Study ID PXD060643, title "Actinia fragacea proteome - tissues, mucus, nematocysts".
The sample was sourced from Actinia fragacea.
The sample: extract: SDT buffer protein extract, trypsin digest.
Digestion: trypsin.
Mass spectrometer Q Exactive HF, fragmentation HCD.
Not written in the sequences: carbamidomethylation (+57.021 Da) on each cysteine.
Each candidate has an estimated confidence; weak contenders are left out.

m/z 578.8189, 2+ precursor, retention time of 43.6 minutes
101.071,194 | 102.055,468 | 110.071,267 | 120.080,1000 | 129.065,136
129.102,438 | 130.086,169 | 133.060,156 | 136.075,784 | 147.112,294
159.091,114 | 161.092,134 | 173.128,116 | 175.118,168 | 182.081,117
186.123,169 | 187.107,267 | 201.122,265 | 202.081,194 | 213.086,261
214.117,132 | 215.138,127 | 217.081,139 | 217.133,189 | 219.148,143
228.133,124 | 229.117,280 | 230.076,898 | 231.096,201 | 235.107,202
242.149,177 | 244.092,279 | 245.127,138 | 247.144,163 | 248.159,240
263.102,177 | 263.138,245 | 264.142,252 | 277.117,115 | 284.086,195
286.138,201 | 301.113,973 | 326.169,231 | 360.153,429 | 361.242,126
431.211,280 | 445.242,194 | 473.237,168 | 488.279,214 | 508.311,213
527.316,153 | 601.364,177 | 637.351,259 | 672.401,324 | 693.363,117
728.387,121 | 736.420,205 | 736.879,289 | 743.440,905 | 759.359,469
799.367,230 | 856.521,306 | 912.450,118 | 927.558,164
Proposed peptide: NDAIAALNNLK
Chance of being right: 0.99
Lower-ranked matches: none
Elemental formula: C49H85N15O17; Theoretical neutral mass: 1155.6248 Da; Intensity explained: 31%; Cleavages seen: 7 of 10; From protein: Aldehyde dehydrogenase (LOC116288039, A0A6P8HDH0); Position in protein: 71-81; Order not fixed by the main ion series: N1-D2, N8-L10
Matched peaks: y1 +K at 147.112; y4 +NNL at 488.279; y5 +L at 601.364; y6 +A at 672.401; y7 +A at 743.440; y8 +I at 856.521; y9 +A at 927.558; b2 +ND at 230.076; b3 +A at 301.113; y1-H2O at 129.102; y1-NH3 at 130.086; b3-NH3 at 284.086; a2 at 202.081